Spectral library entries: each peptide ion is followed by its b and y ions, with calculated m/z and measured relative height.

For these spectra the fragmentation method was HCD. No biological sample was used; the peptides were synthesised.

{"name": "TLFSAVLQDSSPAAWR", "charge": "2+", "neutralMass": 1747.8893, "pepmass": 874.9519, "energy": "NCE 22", "masses": [175.119, 215.139, 361.198, 362.207, 432.235, 449.239, 503.272, 520.277, 600.325, 619.345, 687.357, 694.352, 732.429, 767.886, 774.389, 860.488, 889.416, 975.515, 1017.475, 1062.547, 1130.559, 1149.579, 1229.627, 1300.664, 1317.668, 1387.696, 1388.706, 1534.765, 1574.785], "heights": [13.3, 13.3, 20.4, 8.2, 10.2, 6.1, 3.1, 16.3, 56.1, 44.9, 26.5, 4.1, 25.5, 38.8, 28.6, 16.3, 58.2, 10.2, 79.6, 10.2, 100.0, 11.2, 46.9, 13.3, 2.0, 16.3, 12.2, 7.1, 8.2], "label": ["y1", "b2", "y2", "b3", "y3", "b4", "y4", "b5", "y5", "b6", "y6", "y13²⁺", "b7", "y14²⁺", "y7", "b8", "y8", "b9", "y9", "b10", "y10", "b11", "y11", "y12", "b13", "y13", "b14", "y14", "b15"]}

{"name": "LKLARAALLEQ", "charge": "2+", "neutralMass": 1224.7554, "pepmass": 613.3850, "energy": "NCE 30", "masses": [147.076, 242.186, 276.119, 355.270, 362.745, 389.203, 419.287, 426.307, 475.829, 502.287, 540.350, 556.843, 582.409, 653.446, 724.483, 800.462, 837.567, 871.500, 950.651, 984.584, 1079.693], "heights": [100.0, 20.0, 23.0, 7.0, 3.0, 10.0, 16.0, 2.0, 25.0, 4.0, 38.0, 13.0, 4.0, 3.0, 14.0, 7.0, 39.0, 16.0, 59.0, 56.0, 56.0], "label": ["y1", "b2", "y2", "b3", "b7²⁺", "y3", "b8²⁺", "b4", "b9²⁺", "y4", "b10²⁺", "y10²⁺", "b5", "b6", "b7", "y7", "b8", "y8", "b9", "y9", "b10"]}

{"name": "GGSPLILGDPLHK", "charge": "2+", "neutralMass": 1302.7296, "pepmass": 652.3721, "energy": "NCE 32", "masses": [147.113, 202.082, 284.172, 299.135, 397.256, 412.219, 446.766, 494.309, 503.308, 525.303, 551.835, 595.351, 638.387, 666.357, 779.441, 892.525, 1005.609, 1102.662, 1157.631], "heights": [8.0, 6.0, 35.0, 8.0, 3.0, 36.0, 2.0, 100.0, 2.0, 23.0, 31.0, 2.0, 6.0, 69.0, 86.0, 50.0, 13.0, 7.0, 1.0], "label": ["y1", "b3", "y2", "b4", "y3", "b5", "y8²⁺", "y4", "y9²⁺", "b6", "y10²⁺", "y11²⁺", "b7", "y6", "y7", "y8", "y9", "y10", "b12"]}

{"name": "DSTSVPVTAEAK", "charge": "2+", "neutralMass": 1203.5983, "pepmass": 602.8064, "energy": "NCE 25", "masses": [203.066, 218.150, 304.114, 358.203, 391.146, 407.737, 418.230, 490.214, 501.777, 519.277, 715.398, 814.467, 901.499, 1002.547], "heights": [3.0, 2.0, 2.0, 6.0, 4.0, 2.0, 1.0, 5.0, 2.0, 2.0, 100.0, 7.0, 9.0, 3.0], "label": ["b2", "y2", "b3", "y7²⁺", "b4", "y8²⁺", "y4", "b5", "y10²⁺", "y5", "y7", "y8", "y9", "y10"]}

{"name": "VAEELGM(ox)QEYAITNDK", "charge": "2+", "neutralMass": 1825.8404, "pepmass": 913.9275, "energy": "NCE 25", "masses": [147.113, 171.113, 262.140, 300.155, 376.183, 429.198, 477.230, 542.282, 590.314, 599.304, 614.779, 643.290, 661.352, 699.832, 746.339, 764.353, 824.415, 828.875, 864.393, 874.398, 953.457, 1003.440, 1081.516, 1166.503, 1228.551, 1237.541, 1285.573, 1350.625, 1398.657, 1451.672, 1527.700, 1656.742], "heights": [4.0, 20.0, 19.0, 20.0, 22.0, 34.0, 100.0, 23.0, 31.0, 8.0, 2.0, 2.0, 31.0, 9.0, 7.0, 8.0, 23.0, 11.0, 5.0, 7.0, 13.0, 12.0, 19.0, 9.0, 13.0, 14.0, 68.0, 16.0, 22.0, 3.0, 7.0, 2.0], "label": ["y1", "b2", "y2", "b3", "y3", "b4", "y4", "b5", "y5", "b6", "y10²⁺", "y11²⁺", "y6", "y12²⁺", "b7", "y13²⁺", "y7", "y14²⁺", "y15²⁺", "b8", "y8", "b9", "y9", "b10", "y10", "b11", "y11", "b12", "y12", "b13", "y13", "y14"]}

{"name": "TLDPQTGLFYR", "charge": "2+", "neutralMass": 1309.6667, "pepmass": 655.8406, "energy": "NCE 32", "masses": [175.119, 330.166, 338.182, 485.251, 491.261, 598.335, 655.356, 756.404, 884.462, 981.515], "heights": [8.0, 1.0, 4.0, 7.0, 62.0, 2.0, 23.0, 45.0, 20.0, 100.0], "label": ["y1", "b3", "y2", "y3", "y8²⁺", "y4", "y5", "y6", "y7", "y8"]}

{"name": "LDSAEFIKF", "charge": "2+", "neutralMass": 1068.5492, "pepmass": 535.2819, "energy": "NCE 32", "masses": [166.086, 229.118, 294.181, 316.150, 407.265, 554.334, 663.298, 683.376, 754.413, 841.445, 956.472], "heights": [30.0, 74.0, 100.0, 13.0, 20.0, 22.0, 21.0, 19.0, 11.0, 70.0, 60.0], "label": ["y1", "b2", "y2", "b3", "y3", "y4", "b6", "y5", "y6", "y7", "y8"]}

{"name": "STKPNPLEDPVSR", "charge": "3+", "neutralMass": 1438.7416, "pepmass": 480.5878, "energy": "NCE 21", "masses": [175.119, 189.087, 229.640, 262.151, 287.153, 313.169, 317.182, 351.674, 361.219, 369.711, 434.232, 456.743, 458.272, 491.746, 528.278, 562.291, 573.299, 625.330, 626.338, 676.862, 702.342, 738.414, 815.426, 867.457, 982.484], "heights": [1.0, 6.0, 17.0, 3.0, 10.0, 52.0, 1.0, 3.0, 3.0, 20.0, 15.0, 9.0, 49.0, 11.0, 54.0, 2.0, 40.0, 4.0, 11.0, 2.0, 100.0, 8.0, 2.0, 3.0, 5.0], "label": ["y1", "b2", "y4²⁺", "y2", "y5²⁺", "b6²⁺", "b3", "y6²⁺", "y3", "b7²⁺", "b8²⁺", "y8²⁺", "y4", "b9²⁺", "b5", "y10²⁺", "y5", "b6", "y11²⁺", "y12²⁺", "y6", "b7", "y7", "b8", "b9"]}

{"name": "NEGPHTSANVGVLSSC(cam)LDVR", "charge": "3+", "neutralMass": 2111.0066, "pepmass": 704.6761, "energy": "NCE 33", "masses": [175.119, 244.093, 274.187, 301.114, 389.214, 454.696, 502.298, 504.231, 532.741, 535.226, 582.276, 636.274, 662.329, 723.306, 749.361, 794.343, 836.393, 906.457, 908.386, 949.477, 1007.454, 1048.546, 1064.476, 1105.567, 1163.544], "heights": [11.0, 6.0, 60.0, 1.0, 8.0, 11.0, 7.0, 6.0, 19.0, 2.0, 5.0, 5.0, 20.0, 2.0, 43.0, 10.0, 100.0, 5.0, 42.0, 60.0, 14.0, 7.0, 54.0, 20.0, 19.0], "label": ["y1", "b2", "y2", "b3", "y3", "b9²⁺", "y4", "b10²⁺", "b11²⁺", "b5", "b12²⁺", "b6", "y5", "b7", "y6", "b8", "y7", "y17²⁺", "b9", "y8", "b10", "y9", "b11", "y10", "b12"]}

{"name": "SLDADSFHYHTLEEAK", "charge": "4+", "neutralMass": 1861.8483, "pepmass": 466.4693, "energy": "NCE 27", "masses": [147.113, 201.123, 218.150, 316.150, 345.687, 347.193, 376.521, 414.217, 454.554, 476.235, 492.897, 495.748, 516.576, 549.242, 554.918, 564.278, 589.319, 637.812, 681.328, 690.367, 738.841, 774.360, 823.360, 827.426, 831.873, 990.489, 1127.548], "heights": [11.0, 33.0, 28.0, 3.0, 2.0, 6.0, 1.0, 2.0, 7.0, 10.0, 10.0, 7.0, 17.0, 17.0, 41.0, 26.0, 9.0, 15.0, 46.0, 13.0, 100.0, 17.0, 2.0, 12.0, 10.0, 10.0, 2.0], "label": ["y1", "b2", "y2", "b3", "y6²⁺", "y3", "y9³⁺", "y7²⁺", "y11³⁺", "y4", "y12³⁺", "y8²⁺", "y13³⁺", "b14³⁺", "y14³⁺", "y9²⁺", "y5", "y10²⁺", "y11²⁺", "y6", "y12²⁺", "y13²⁺", "b14²⁺", "y7", "y14²⁺", "y8", "y9"]}

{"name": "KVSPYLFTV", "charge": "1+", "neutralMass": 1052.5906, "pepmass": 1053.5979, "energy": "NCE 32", "masses": [219.134, 228.171, 315.203, 366.202, 412.255, 479.286, 575.319, 688.403, 739.403, 826.435, 835.471, 936.519], "heights": [13.0, 6.0, 31.0, 10.0, 6.0, 7.0, 31.0, 97.0, 100.0, 38.0, 97.0, 37.0], "label": ["y2", "b2", "b3", "y3", "b4", "y4", "b5", "b6", "y6", "y7", "b7", "b8"]}

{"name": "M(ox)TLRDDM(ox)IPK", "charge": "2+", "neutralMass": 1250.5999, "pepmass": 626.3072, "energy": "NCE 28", "masses": [147.113, 244.166, 448.186, 504.285, 748.329, 895.365, 1008.449], "heights": [5.3, 100.0, 15.8, 10.5, 15.8, 15.8, 52.6], "label": ["y1", "y2", "b7²⁺", "y4", "b6", "b7", "b8"]}